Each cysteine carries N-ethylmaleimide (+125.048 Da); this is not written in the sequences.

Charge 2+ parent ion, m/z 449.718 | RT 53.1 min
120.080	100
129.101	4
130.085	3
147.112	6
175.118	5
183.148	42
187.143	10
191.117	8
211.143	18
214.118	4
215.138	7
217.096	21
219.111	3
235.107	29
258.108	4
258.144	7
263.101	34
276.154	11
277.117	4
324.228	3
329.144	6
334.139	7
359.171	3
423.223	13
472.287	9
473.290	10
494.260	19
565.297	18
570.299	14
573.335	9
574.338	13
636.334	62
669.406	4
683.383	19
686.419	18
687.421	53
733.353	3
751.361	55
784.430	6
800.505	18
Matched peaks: y1 +K = 147.112; y2 +E = 276.154; y3 +F = 423.223; y4 +A = 494.260; y5 +A = 565.297; y6 +A = 636.334; y7 +D = 751.361; b2 +FD = 263.101; b3 +A = 334.139; y1-H2O = 129.101; y1-NH3 = 130.085; y2-H2O = 258.144; y7-H2O = 733.353; a2 = 235.107; AF-CO internal = 191.117; AAA internal = 214.118; AF internal = 219.111; DAA internal = 258.108; FE internal = 277.117; DAAA internal = 329.144; imm(F) = 120.080
Call: FDAAAFEK (99%)
Chemical formula: C42H59N9O13; Monoisotopic mass: 897.4232 Da; Cleavages seen: 7 of 7; Observed mass: 897.421 Da; Termini: one end was not made by the enzyme; Order not shown by the fragments: none

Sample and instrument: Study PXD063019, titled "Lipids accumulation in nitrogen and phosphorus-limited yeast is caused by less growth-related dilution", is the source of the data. Organisms in this study: Yarrowia lipolytica and Rhodotorula toruloides. Enzymatic digestion was performed using trypsin. The method of fragmentation was HCD.